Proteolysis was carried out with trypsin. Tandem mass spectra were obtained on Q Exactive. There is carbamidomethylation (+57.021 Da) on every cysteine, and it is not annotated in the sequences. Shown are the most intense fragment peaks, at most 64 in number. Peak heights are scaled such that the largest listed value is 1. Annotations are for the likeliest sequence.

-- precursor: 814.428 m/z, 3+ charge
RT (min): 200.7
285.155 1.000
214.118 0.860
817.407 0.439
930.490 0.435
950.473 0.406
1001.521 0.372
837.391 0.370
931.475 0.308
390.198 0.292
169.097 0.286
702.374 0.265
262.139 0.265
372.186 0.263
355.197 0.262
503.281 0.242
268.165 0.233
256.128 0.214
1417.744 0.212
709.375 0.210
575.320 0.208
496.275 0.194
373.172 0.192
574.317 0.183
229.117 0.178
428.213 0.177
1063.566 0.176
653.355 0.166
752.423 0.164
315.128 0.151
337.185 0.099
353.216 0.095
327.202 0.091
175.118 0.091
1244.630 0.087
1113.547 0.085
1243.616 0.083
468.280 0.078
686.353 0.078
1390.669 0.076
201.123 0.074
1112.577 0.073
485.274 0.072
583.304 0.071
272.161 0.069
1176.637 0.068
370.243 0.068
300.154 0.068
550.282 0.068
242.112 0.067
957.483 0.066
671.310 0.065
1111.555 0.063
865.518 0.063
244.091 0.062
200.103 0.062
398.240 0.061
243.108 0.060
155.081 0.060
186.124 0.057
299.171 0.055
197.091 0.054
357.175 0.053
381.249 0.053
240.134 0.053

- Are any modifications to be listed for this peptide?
  No, none to report.

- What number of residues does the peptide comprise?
  Length: 23 residues.

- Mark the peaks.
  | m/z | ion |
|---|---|
| 262.139 | y(2)+ |
| 390.198 | y(3)+ |
| 503.281 | y(4)+ |
| 574.317 | y(5)+ |
| 702.374 | y(6)+ |
| 817.407 | y(7)+ |
| 930.490 | y(8)+ |
| 1001.521 | y(9)+ |
| 1243.616 | y(11)+ |
| 1390.669 | y(12)+ |
| 214.118 | b(2)+ |
| 285.155 | b(3)+ |
| 398.240 | b(4)+ |
| 485.274 | b(5)+ |
| 653.355 | b(7)+ |
| 752.423 | b(8)+ |
| 865.518 | b(9)+ |
| 372.186 | y(3)-H2O+ |
| 373.172 | y(3)-NH3+ |
| 1111.555 | y(10)-H2O+ |
| 1112.577 | y(10)-NH3+ |
| 197.091 | b(2)-NH3+ |
| 186.124 | a(2)+ |
| 370.243 | a(4)+ |
| 169.097 | int PA |
| 200.103 | int QA |
| 201.123 | int IS |
| 229.117 | int ID |
| 243.108 | int NQ |
| 244.091 | int DQ |
| 256.128 | int SPA |
| 268.165 | int PAV |
| 272.161 | int AIS |
| 299.171 | int NAI |
| 300.154 | int IDA |
| 315.128 | int DQA |
| 355.197 | int SPAV |
| 357.175 | int LDQ |
| 381.249 | int PAVI |
| 428.213 | int QALD |
| 496.275 | int PAVID |

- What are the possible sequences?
  VNAISPAVIDAFNQALDQALQDK [0.99]

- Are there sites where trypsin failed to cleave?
  It has none.